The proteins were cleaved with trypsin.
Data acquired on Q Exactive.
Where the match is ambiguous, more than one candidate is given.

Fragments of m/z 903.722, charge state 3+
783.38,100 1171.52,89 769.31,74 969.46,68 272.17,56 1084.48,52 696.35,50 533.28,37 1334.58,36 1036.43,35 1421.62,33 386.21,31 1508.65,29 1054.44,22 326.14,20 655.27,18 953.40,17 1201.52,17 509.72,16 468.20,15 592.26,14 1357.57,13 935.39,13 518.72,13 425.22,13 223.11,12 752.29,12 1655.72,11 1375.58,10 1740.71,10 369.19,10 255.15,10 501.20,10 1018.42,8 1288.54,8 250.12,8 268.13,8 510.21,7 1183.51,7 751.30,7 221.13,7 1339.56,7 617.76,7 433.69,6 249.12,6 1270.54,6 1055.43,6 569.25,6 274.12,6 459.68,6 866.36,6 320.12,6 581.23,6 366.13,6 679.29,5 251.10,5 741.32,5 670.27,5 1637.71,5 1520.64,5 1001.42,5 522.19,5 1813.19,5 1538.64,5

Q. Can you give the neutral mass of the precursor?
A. Neutral mass = 3 × (m/z − 1.00728) = 2708.144 Da.

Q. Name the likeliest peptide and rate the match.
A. STHVDDNPSTFSSYSDWSYFNPR (almost certain)

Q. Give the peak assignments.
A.
221.13  internal TF-CO
223.11  internal SY-CO
249.12  internal TF
251.10  internal SY
255.15  y2-NH3
272.17  y2
274.12  internal WS
326.14  b3
366.13  internal YSD
369.19  y3-NH3
386.21  y3
425.22  b4
433.69  b8^2
468.20  b9-H2O^2
518.72  b10-H2O^2
533.28  y4
592.26  b11-H2O^2
655.27  b6
679.29  b13-H2O^2
696.35  y5
741.32  a7
751.30  b7-H2O
769.31  b7
783.38  y6
866.36  b8
935.39  b9-H2O
953.40  b9
969.46  y7
1036.43  b10-H2O
1054.44  b10
1084.48  y8
1171.52  y9
1183.51  b11-H2O
1201.52  b11
1270.54  b12-H2O
1288.54  b12
1334.58  y10
1357.57  b13-H2O
1375.58  b13
1421.62  y11
1508.65  y12
1520.64  b14-H2O
1538.64  b14
1637.71  y13-H2O
1655.72  y13
1740.71  b16